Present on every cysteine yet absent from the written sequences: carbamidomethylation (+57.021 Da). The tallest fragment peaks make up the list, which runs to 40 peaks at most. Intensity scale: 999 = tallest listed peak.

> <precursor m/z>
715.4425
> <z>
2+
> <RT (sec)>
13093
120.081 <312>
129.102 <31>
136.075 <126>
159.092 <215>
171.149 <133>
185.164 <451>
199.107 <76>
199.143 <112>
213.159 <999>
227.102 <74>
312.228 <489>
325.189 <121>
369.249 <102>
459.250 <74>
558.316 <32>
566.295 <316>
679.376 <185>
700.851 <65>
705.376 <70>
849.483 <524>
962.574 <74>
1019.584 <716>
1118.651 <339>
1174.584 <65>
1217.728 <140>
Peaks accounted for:
mz,ion
120.081,imm. F
129.102,y1-H2O+
171.149,internal-VV-CO
185.164,a2+
199.143,internal-VV
213.159,b2+
312.228,b3+
369.249,internal-VVGL
566.295,y6+
679.376,y7+
849.483,y9+
962.574,y10+
1019.584,y11+
1118.651,y12+
1217.728,y13+
Leading candidate: LVVVGLGLIGGSFAK - 99%
PTMs: none; Molecular formula: C68H116N16O17; Calculated mass: 1428.8704 Da; Matched intensity: 84%; Cleavages seen: 7 of 14; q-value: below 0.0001; Species: Pseudomonas putida; Order not shown by the fragments: L1-V2, G7-L8, G10-K15

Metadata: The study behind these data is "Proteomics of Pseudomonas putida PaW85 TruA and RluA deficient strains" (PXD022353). This sample is of Pseudomonas putida KT2440 origin. Digestion of the proteins employed trypsin. Spectrometer: LTQ Orbitrap XL.